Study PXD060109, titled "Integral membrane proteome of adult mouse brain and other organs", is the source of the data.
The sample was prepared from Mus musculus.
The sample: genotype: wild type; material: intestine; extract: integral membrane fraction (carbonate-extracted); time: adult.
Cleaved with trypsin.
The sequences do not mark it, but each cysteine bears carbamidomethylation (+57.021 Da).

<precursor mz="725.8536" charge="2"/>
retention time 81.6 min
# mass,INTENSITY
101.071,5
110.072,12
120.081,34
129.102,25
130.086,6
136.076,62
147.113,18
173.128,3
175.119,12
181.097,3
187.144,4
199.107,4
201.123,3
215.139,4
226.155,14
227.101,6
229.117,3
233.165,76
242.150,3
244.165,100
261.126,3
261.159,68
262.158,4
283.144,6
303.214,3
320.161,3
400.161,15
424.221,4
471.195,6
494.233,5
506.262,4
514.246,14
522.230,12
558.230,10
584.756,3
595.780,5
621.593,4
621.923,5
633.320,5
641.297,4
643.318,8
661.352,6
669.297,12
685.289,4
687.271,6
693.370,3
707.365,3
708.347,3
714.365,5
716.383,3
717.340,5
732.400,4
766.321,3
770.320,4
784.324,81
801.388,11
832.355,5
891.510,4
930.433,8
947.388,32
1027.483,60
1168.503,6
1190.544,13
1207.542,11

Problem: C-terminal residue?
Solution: K, that is, lysine.

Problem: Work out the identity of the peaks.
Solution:
  147.113 y1 +K
  244.165 y2 +P
  506.262 y4 +FD
  643.318 y5 +H
  801.388 y7 +SA
  930.433 y8 +E
  1027.483 y9 +P
  514.246 y9++
  1190.544 y10 +Y
  595.780 y10++
  261.159 b2 +LF
  424.221 b3 +Y
  1207.542 b10
  129.102 y1-H2O
  130.086 y1-NH3
  226.155 y2-H2O
  233.165 a2
  717.340 precursor-NH3++
  199.107 internal PE-CO
  227.101 internal PE
  261.126 internal YP
  400.161 internal HFD
  471.195 internal AHFD
  522.230 internal PESAH
  669.297 internal PESAHF
  110.072 imm(H)
  120.081 imm(F)
  136.076 imm(Y)

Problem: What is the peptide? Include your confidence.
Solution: {"LFYPESAHFDPK": "99%"}

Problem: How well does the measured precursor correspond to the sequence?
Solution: The calculated m/z equals 725.8537; accordingly, the error equals -0.2 ppm.

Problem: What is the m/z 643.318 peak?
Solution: Ion y5 is the peak at m/z 643.318: the last 5 residues (HFDPK), charge 1+.